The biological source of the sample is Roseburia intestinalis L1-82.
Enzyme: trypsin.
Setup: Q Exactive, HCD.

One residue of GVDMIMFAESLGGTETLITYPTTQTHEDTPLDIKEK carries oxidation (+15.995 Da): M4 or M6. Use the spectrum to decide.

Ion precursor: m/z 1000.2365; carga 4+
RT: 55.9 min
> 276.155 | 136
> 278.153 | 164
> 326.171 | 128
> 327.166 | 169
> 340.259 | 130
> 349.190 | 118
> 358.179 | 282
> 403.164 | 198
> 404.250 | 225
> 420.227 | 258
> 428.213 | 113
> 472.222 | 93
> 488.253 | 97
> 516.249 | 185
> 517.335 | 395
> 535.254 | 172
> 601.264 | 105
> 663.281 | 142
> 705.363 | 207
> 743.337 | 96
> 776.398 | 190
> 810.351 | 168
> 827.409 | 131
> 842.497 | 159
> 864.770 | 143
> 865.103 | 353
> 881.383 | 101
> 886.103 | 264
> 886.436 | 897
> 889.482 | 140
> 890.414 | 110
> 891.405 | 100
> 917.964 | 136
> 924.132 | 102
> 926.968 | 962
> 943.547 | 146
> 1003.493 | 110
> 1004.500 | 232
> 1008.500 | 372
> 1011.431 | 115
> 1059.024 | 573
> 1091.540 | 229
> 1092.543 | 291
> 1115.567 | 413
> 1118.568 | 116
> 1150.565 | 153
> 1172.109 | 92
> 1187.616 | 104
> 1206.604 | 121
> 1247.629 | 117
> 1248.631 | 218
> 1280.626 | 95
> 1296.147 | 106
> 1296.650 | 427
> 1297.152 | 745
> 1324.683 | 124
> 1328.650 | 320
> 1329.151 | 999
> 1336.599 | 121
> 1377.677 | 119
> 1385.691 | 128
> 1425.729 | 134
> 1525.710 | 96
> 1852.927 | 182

Site: M6. Peptide: GVDMIM[+15.9949]FAESLGGTETLITYPTTQTHEDTPLDIKEK. On the basis of b4 at 403.164 and b5 at 516.249, the site that fits is M6, not M4.

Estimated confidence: secure, 99%
Assignments: y2 276.155, y3 404.250, y4 517.335, y7 842.497, y8 943.547, y10 1187.616, y11 1324.683, y12 1425.729, y16 1852.927, y16(2+) 926.968, y17(2+) 1008.500, y18(2+) 1059.024, y19(2+) 1115.567, y20(2+) 1172.109, b4 403.164, b5 516.249, b6 663.281, b7 810.351, b8 881.383, y16-H2O(2+) 917.964, y25-H2O(2+) 1385.691, a5 488.253, int(PLD) 326.171, int(PTTQ) 428.213